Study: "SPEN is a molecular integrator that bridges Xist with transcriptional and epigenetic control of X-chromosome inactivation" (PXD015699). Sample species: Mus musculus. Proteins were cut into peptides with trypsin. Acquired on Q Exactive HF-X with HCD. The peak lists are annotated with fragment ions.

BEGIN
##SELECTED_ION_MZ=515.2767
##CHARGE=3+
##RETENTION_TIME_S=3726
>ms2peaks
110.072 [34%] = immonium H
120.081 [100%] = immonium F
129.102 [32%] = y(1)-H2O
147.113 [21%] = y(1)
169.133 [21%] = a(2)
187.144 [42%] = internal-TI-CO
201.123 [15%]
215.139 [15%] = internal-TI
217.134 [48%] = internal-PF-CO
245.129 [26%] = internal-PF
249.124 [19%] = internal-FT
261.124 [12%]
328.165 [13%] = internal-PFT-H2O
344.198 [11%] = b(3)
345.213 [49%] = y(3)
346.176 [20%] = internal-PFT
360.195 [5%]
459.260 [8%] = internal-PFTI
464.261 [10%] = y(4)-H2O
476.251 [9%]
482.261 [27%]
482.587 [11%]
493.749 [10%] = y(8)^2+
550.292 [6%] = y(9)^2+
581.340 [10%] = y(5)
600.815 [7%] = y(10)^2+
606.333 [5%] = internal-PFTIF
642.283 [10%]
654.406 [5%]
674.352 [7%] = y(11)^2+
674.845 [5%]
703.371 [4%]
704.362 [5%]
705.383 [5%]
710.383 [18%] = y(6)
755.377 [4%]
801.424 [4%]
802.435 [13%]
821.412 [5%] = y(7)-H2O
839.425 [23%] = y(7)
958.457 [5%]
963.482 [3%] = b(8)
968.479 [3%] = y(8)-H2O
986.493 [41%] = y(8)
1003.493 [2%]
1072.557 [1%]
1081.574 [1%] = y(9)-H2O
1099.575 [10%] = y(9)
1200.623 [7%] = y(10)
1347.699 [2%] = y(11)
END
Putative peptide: VPFTIFEEVHPTK (firm)
PTMs: none | Molecular formula: C74H110N16O20 | Calculated monoisotopic mass: 1542.8082 Da | Precursor mass error: +0.0 ppm | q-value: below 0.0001 | Protein: Separin (Espl1, P60330) | Stretches of unproven order: V1-P2, V9-H10, P11-T12